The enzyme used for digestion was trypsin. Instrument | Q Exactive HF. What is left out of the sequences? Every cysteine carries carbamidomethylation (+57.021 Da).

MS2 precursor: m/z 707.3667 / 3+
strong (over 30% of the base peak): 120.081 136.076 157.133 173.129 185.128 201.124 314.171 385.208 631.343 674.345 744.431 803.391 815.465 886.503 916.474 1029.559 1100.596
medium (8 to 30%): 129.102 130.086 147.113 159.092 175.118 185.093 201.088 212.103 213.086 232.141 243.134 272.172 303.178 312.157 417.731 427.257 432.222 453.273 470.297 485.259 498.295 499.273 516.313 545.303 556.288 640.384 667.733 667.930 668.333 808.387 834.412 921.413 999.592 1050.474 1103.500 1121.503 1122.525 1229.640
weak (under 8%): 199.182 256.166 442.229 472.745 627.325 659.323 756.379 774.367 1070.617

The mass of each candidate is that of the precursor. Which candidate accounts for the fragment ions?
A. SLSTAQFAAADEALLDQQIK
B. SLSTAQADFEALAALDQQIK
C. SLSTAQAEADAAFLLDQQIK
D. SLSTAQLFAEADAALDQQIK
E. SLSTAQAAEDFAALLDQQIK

SLSTAQADFEALAALDQQIK (B).

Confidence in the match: 99%
Fragment annotation:
mz,ion
120.08,Imm-F
129.10,y1-H2O+
130.09,y1-NH3+
147.11,y1+
173.13,a2+
201.12,b2+
256.17,int ALA
314.17,int EAL
385.21,int EALA
442.23,b5-H2O+
516.31,y4+
631.34,y5+
744.43,y6+
774.37,b8+
815.47,y7+
886.50,y8+
999.59,y9+
1050.47,b10+
1070.62,y10+
1103.50,b11-H2O+
1121.50,b11+